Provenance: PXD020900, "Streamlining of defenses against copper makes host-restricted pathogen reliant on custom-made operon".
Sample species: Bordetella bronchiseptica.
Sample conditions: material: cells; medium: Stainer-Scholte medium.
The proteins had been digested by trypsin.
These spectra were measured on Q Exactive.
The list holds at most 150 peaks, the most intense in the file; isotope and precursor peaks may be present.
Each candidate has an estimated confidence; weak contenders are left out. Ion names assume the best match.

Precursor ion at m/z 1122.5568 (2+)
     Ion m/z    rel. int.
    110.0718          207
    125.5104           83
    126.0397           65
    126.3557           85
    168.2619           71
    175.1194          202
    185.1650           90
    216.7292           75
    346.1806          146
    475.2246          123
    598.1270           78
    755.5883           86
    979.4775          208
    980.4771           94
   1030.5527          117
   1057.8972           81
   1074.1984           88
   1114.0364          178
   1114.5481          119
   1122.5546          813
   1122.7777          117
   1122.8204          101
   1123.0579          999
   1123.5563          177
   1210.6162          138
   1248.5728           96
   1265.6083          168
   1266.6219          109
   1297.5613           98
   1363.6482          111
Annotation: 175.12: y1 +R | 346.18: y3 +NG | 475.22: y4 +E | 1265.61: y10 | 979.48: b9 | 1248.57: y10-NH3 | 1363.65: y11-NH3 | 185.17: a2 | 1114.04: parent-NH3^2 | 110.07: immonium H | 980.48: b9+i | 1266.62: y10+i
Likeliest peptide: LVTGIHNEDTIEQYRENGR
Confidence: possible
Alternatives: none close